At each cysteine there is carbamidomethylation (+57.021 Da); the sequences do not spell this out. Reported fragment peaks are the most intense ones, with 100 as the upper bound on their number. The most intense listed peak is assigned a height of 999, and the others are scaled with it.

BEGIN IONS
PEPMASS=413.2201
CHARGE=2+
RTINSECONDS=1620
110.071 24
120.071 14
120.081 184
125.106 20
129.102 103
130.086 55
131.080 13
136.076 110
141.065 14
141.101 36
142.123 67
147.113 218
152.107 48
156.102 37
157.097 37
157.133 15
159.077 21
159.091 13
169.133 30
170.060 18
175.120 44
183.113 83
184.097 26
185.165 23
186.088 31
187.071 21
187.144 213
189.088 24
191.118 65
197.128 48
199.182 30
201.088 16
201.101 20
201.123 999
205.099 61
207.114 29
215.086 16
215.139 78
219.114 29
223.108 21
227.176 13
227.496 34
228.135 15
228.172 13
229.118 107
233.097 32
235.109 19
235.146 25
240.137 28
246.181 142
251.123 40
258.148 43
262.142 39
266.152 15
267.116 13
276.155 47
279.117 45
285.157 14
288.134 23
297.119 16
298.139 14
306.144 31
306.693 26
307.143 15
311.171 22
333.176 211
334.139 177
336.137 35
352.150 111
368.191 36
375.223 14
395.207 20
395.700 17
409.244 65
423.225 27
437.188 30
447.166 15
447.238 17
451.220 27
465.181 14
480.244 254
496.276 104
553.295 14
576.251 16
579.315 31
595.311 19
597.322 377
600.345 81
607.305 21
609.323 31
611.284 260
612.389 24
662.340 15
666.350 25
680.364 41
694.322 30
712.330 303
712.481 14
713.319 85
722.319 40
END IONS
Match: DLTSYVK
Estimated confidence: 99%
Modified residues: none | Elemental formula: C37H60N8O13 | Monoisotopic mass: 824.4280 Da | Share of listed intensity explained: 41% | Backbone bonds with an ion: 5 of 6 | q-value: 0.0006 | Precursor neutral mass: 824.426 Da | Residues whose order the peaks leave open: D1-L2
Peak annotations: 129.102: y1-H2O; 130.086: y1-NH3; 136.076: Y immonium; 147.113: y1; 201.123: a2; 228.172: y2-H2O; 229.118: b2; 246.181: y2; 334.139: int. TSY-H2O; 352.150: int. TSY; 409.244: y3; 451.220: int. TSYV; 496.276: y4; 579.315: y5-H2O; 597.322: y5

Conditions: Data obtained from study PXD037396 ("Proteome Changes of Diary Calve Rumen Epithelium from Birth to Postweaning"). Species sampled: Bos taurus. Rumen epithelium ground in liquid nitrogen, lysed in urea buffer, reduced, alkylated, acetone precipitated, trypsin digested and C18 desalted. Label-free nanoLC-MS/MS on a C18 column with a Q Exactive HF, data-dependent top-40 HCD. Sample conditions: strain: Holstein; material: rumen epithelium. The protein sample was treated with trypsin for digestion. The peptide ions were fragmented by HCD; the mass spectrometer was Q Exactive HF.